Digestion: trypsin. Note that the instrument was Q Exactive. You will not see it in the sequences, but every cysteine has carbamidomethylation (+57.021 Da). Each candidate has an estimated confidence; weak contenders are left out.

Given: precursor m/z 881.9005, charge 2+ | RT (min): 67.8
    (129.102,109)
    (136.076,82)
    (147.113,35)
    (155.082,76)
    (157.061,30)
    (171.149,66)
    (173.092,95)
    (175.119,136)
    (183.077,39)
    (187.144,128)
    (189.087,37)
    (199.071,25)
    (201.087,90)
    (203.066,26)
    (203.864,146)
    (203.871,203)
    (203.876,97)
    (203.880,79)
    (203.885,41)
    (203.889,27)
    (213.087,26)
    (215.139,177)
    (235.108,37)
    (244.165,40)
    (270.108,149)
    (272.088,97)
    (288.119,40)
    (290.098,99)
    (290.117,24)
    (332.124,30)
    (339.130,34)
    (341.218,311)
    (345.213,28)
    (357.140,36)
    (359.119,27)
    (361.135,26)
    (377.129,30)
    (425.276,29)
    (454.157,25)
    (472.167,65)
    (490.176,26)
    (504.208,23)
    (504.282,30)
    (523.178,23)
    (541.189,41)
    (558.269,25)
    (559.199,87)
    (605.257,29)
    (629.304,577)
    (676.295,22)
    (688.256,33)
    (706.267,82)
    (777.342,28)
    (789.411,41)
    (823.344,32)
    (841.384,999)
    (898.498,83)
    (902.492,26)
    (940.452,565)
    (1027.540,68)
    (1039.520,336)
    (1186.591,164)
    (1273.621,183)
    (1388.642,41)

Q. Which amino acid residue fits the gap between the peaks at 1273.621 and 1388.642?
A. The spacing of 115.021 matches aspartate (D), whose residue mass is 115.027.

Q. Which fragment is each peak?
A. [(175.119, "y1 +R"), (558.269, "y4 +GYY"), (629.304, "y5 +A"), (841.384, "y7 +PD"), (940.452, "y8 +V"), (1039.520, "y9 +V"), (1186.591, "y10 +F"), (1273.621, "y11 +S"), (1388.642, "y12 +D"), (201.087, "b2 +EA"), (288.119, "b3 +S"), (490.176, "b5 +SD"), (823.344, "b8 +SFV"), (183.077, "b2-18"), (270.108, "b3-18"), (357.140, "b4-18"), (472.167, "b5-18"), (559.199, "b6-18"), (706.267, "b7-18"), (173.092, "a2"), (203.066, "int SD"), (213.087, "int PD"), (235.108, "int SF"), (272.088, "int SSD-18"), (290.098, "int SSD"), (361.135, "int ASSD"), (377.129, "int SSDS"), (504.208, "int PDAGY"), (136.076, "imm Y")]

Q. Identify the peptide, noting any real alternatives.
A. EASSDSFVVPDAGYYR
Probability: 0.99